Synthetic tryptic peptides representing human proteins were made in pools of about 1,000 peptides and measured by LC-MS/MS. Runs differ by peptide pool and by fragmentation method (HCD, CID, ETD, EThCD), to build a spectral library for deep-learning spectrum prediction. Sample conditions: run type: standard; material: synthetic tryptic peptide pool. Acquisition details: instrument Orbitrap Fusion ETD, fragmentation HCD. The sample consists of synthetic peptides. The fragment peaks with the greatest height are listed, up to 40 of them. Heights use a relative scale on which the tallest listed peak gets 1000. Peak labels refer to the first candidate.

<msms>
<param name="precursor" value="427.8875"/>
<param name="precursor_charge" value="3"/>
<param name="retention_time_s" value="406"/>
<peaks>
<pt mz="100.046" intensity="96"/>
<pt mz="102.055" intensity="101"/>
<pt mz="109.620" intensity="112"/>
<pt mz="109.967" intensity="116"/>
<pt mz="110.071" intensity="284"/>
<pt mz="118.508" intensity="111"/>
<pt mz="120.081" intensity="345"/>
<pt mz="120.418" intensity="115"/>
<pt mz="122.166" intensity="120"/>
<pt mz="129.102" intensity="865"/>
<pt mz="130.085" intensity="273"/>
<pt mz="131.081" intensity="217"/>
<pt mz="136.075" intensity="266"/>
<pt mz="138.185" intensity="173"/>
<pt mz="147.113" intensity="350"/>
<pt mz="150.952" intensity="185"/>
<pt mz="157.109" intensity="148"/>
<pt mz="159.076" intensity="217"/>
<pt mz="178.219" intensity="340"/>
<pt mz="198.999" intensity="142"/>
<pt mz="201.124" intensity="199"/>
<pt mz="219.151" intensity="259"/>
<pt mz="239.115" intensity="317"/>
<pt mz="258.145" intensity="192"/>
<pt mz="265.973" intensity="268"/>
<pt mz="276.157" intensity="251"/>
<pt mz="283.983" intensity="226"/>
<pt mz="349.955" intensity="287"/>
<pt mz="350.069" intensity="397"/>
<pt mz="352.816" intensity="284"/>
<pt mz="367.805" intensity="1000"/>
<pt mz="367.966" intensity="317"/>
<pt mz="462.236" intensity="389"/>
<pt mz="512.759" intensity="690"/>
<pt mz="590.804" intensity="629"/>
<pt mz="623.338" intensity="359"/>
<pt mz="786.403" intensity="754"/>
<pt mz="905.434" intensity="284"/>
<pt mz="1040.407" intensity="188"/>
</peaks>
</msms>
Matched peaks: y1 +K (147.11) | y2 +E (276.16) | y5 +FSL (623.34) | y6 +Y (786.40) | y7²⁺ +H (462.24) | y8²⁺ +T (512.76) | y10²⁺ +GV (590.80) | b2 +TG (159.08) | b3 +V (258.15) | y1-H2O (129.10) | y1-NH3 (130.09) | a2 (131.08) | VT internal (201.12) | TH internal (239.12) | E immonium (102.06) | H immonium (110.07) | F immonium (120.08) | Y immonium (136.08)
Rank 1: TGVTHYFSLEK
Estimated probability: 99%
Next best: nothing close
Elemental formula: C59H88N14O18; Precursor error: +0.4 ppm; Cleavages seen: 8 of 10; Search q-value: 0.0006; Measured neutral mass: 1280.641 Da; Order not fixed by the main ion series: F7-L9